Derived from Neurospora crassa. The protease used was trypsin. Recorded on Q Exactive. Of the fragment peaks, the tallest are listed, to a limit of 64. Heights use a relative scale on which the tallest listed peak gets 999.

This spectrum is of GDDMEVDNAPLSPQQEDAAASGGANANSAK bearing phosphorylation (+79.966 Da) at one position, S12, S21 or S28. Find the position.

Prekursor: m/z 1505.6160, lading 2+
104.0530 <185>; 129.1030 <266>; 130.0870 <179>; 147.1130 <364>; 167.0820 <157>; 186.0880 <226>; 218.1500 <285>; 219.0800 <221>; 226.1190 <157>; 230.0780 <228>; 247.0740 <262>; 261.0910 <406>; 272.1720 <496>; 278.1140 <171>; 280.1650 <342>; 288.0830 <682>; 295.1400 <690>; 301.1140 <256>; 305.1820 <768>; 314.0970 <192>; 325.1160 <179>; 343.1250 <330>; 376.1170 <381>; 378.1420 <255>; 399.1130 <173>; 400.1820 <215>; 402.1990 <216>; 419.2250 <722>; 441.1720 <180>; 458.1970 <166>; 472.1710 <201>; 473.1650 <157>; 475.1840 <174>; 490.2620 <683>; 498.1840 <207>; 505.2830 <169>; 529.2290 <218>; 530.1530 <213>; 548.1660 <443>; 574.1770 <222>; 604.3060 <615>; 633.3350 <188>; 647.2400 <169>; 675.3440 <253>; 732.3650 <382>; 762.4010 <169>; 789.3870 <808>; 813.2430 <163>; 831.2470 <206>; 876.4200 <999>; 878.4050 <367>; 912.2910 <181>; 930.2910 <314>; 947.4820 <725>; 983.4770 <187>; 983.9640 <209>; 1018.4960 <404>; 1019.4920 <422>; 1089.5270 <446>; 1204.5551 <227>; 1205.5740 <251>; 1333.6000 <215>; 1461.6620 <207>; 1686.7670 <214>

Putting the modification on S12 matches y10 at 876.4200, y12 at 1018.4960 and y13 at 1089.5270; putting it on S21 does not. On the basis of y3 at 305.1820, y9 at 789.3870 and y10 at 876.4200, the site that fits is S12, not S28. GDDMEVDNAPLS[+79.9663]PQQEDAAASGGANANSAK, with S12 as the site.

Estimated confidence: very high, 99%
Annotated peaks: imm M = 104.0530, y1-H2O = 129.1030, y1-NH3 = 130.0870, y1 = 147.1130, internal NA = 186.0880, y2 = 218.1500, internal DM-CO = 219.0800, internal PQ = 226.1190, internal DN = 230.0780, internal DM = 247.0740, internal ME = 261.0910, b3 = 288.0830, internal DNA = 301.1140, y3 = 305.1820, internal DME = 376.1170, internal PLS[+79.9663] = 378.1420, internal VDNA = 400.1820, y4-NH3 = 402.1990, y4 = 419.2250, internal DMEV = 475.1840, y5 = 490.2620, b5-H2O = 530.1530, b5 = 548.1660, y6 = 604.3060, b6 = 647.2400, y7 = 675.3440, y8 = 732.3650, y9 = 789.3870, y10 = 876.4200, y19-H3PO4 2+ = 878.4050, y21-H3PO4 2+ = 983.4770, y12 = 1018.4960, y12 isotope = 1019.4920, y13 = 1089.5270, y14 = 1204.5551, y15 = 1333.6000, y16 = 1461.6620, y18 = 1686.7670